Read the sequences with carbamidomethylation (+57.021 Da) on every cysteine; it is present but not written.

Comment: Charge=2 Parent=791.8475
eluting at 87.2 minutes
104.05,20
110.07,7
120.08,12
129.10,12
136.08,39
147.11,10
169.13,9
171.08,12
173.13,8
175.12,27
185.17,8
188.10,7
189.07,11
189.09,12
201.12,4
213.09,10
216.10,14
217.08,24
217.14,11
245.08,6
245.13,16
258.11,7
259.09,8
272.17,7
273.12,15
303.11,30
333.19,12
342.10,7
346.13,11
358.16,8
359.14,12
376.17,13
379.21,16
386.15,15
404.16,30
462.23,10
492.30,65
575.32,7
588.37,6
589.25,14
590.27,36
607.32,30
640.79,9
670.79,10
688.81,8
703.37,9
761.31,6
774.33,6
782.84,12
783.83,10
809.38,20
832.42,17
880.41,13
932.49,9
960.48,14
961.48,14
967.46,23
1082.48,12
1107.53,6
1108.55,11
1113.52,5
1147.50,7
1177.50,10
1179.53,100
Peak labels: 104.05: M immonium, 120.08: F immonium, 175.12: y1, 188.10: internal NT-CO, 189.07: b2, 213.09: internal PD, 216.10: internal NT, 273.12: internal GNT, 303.11: b3, 376.17: a4, 379.21: y3, 386.15: b4-H2O, 404.16: b4, 492.30: y4, 590.27: y11^2, 607.32: y5, 640.79: y12^2, 688.81: y13-H2O^2, 782.84: precursor-H2O^2, 809.38: y7, 880.41: y8, 967.46: y9, 1082.48: y10, 1179.53: y11
Best hit: MGNTPDSASDN[Deamidated]LGFR
Confidence: 0.99
Calculated mass: 1581.6729 Da; Mass error: +4.7 ppm; Cleavages seen: 11 of 14; Source protein: Inactive C-alpha-formylglycine-generating enzyme 2 (SUMF2, Q8NBJ7); Protein's organism: Homo sapiens; Neutral mass: 1581.680 Da

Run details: Derived from Homo sapiens. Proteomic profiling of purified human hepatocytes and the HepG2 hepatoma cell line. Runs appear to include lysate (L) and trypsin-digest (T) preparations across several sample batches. The sample: method: Q Exactive, LC-MS/MS. Protease used: trypsin. Peptides were fragmented with HCD.